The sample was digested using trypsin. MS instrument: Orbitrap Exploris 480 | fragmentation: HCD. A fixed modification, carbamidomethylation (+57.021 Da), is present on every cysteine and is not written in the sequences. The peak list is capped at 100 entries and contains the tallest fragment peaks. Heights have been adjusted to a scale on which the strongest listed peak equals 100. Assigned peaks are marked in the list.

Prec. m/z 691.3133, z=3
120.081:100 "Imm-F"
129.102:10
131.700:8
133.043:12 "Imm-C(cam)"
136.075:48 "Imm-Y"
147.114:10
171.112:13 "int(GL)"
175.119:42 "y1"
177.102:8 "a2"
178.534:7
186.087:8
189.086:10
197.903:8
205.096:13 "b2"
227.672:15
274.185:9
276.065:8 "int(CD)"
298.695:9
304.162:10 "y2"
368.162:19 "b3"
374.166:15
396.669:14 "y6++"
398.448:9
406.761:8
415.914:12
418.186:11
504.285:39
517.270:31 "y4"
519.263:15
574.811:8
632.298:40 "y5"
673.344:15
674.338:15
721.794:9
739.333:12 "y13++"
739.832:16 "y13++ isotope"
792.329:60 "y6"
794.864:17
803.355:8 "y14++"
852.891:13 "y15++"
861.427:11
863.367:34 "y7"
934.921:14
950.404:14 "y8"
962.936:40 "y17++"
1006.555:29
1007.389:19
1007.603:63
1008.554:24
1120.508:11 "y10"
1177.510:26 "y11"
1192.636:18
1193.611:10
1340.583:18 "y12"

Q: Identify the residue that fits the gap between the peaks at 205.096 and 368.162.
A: The distance between the peaks is 163.066, which fits the residue mass of tyrosine (Y), 163.063.

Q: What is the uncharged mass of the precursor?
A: Using (m/z − 1.00728) × 3, the mass is 2070.918 Da.

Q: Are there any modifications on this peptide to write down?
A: Modifications to report: none.

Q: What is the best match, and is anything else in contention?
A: FGYVQHYGLGSACDNVER
Reliability: 99%
Lower-ranked matches: none found

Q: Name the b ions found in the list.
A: b2 and b3.

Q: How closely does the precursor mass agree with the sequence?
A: The error is -1.8 ppm relative to the theoretical m/z of 691.3145.

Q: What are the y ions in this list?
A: y1, y2, y4, y5, y6, y7, y8, y10, y11, y12, y13, y14, y15 and y17.

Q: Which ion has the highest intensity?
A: The ion at m/z 120.081 is Imm-F, corresponding to the immonium ion of phenylalanine.